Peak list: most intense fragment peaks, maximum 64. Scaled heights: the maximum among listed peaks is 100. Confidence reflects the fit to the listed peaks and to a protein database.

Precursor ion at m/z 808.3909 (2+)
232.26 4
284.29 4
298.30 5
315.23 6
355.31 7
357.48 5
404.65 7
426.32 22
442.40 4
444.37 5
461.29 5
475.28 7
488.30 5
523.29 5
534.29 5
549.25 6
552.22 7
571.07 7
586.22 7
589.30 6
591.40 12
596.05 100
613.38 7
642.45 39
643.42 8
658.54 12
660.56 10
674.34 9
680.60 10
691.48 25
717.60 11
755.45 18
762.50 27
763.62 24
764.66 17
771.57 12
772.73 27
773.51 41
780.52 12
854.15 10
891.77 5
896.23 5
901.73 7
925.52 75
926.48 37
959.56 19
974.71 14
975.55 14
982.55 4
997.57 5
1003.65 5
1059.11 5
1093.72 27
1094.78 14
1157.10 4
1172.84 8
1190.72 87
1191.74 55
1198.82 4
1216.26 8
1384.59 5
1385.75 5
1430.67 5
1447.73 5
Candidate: APEQPPAPGEPTPDGR - firm
Modifications: none; Chemical formula: C69H106N20O25; Calculated mass: 1614.7638 Da; Precursor mass error: +2.1 ppm; Backbone bonds with an ion: 9 of 15; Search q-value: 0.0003; Protein's organism: Homo sapiens; Observed mass: 1614.767 Da
Peaks accounted for:
m/z 232.26: y2
m/z 298.30: b3
m/z 426.32: b4
m/z 444.37: y4
m/z 523.29: b5
m/z 596.05: y12^2
m/z 642.45: y6
m/z 643.42: y6 isotope
m/z 674.34: b7-17
m/z 691.48: b7
m/z 771.57: y7
m/z 925.52: y9
m/z 926.48: y9 isotope
m/z 974.71: b10
m/z 1093.72: y11
m/z 1094.78: y11 isotope
m/z 1172.84: b12 or y12-18
m/z 1190.72: y12
m/z 1191.74: y12 isotope
m/z 1447.73: y14

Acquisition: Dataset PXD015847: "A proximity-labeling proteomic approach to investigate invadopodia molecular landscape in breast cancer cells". Species sampled: Homo sapiens. BioID proximity biotinylation was used to map the in-cell neighbours of the invadopodia protein Tks5 in MDA-MB-231 breast cancer cells seeded on gelatin. Biotinylated proteins captured from cells expressing full-length Tks5-BirA*, PX-domain-deleted Tks5-BirA* (short form, not localized to invadopodia) or BirA* alone were compared by label-free quantification, with biological duplicates each injected three times. Conditions of this sample: strain: MDA-MB-231; material: cells; extract: avidin pulldown of biotinylated proteins. The digestion used trypsin. Instrument | LTQ Orbitrap Velos. Expect fragment mass errors of up to 0.5 m/z.